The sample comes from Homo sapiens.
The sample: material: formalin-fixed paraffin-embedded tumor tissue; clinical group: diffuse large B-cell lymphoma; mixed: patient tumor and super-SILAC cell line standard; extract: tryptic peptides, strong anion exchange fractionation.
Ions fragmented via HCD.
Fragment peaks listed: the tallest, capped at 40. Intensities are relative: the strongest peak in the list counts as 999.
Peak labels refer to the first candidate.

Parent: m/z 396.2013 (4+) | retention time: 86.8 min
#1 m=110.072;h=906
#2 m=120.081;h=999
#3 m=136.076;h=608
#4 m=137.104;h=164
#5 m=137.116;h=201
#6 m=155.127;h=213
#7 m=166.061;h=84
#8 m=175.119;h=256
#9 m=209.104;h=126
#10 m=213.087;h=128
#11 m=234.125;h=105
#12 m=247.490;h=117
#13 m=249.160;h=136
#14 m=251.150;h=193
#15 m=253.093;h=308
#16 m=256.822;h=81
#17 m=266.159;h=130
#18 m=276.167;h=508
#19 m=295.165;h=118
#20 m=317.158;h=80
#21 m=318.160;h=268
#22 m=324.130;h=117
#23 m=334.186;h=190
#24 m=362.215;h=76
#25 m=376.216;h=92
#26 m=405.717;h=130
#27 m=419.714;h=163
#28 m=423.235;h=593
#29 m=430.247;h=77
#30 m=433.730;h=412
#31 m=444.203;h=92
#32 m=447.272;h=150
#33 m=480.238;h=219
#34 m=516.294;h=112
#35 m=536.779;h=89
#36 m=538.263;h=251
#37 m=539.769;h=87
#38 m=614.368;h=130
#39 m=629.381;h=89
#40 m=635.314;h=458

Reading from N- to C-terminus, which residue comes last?
It is arginine (R).

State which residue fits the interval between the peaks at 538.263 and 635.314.
Gap: 97.051 | Match: proline (P) | Residue mass: 97.053

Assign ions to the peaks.
ion	m/z
y1	175.119
y2	276.167
y3	423.235
y4	538.263
y5	635.314
y5^2	318.160
y7^2	444.203
b3-CH4SO	334.186
b4-CH4SO	447.272
internal-AH	209.104
internal-DP	213.087
internal-IH	251.150
internal-HD	253.093
internal-AHD	324.130
imm H	110.072
imm F	120.081

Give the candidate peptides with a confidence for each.
M[Oxidation]IHLLAHDPDFTR
How sure: 0.99
Could also be: none close

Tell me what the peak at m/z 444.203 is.
At m/z 444.203: y7^2, corresponding to the last 7 residues (HDPDFTR), charge 2+.